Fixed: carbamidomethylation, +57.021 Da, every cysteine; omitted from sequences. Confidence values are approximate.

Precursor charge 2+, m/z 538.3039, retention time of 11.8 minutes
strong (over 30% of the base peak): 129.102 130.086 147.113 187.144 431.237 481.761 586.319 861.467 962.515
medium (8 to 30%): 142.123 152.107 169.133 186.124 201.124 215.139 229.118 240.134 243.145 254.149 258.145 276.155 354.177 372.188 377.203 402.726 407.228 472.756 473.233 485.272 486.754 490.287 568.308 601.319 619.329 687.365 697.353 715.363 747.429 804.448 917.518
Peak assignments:
- 147.113: y1+
- 276.155: y2+
- 377.203: y3+
- 490.287: y4+
- 619.329: y5+
- 747.429: y6+
- 804.448: y7+
- 402.726: y7++
- 861.467: y8+
- 431.237: y8++
- 962.515: y9+
- 481.761: y9++
- 215.139: b2+
- 586.319: b6+
- 129.102: y1-H2O+
- 130.086: y1-NH3+
- 258.145: y2-H2O+
- 601.319: y5-H2O+
- 472.756: y9-H2O++
- 254.149: b3-H2O+
- 568.308: b6-H2O+
- 187.144: a2+
- 186.124: internal-GK
- 243.145: internal-GGK
- 372.188: internal-GGKE
Top hit: LTGGKEITEK (0.99)
Mods: none; Elemental formula: C46H82N12O17; Matched intensity: 79%; Protein match: Replication factor C subunit 4 (RFC4, P35249); Neutral mass: 1074.593 Da

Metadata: The sample was sourced from Homo sapiens. The sample: clinical group: histologically normal; time: fetal; material: ovary; extract: basic reversed-phase peptide fractionation; method: basic reversed-phase fractionation, LTQ Orbitrap Elite; fraction: 22. Cleavage enzyme: trypsin. Fragmentation | HCD.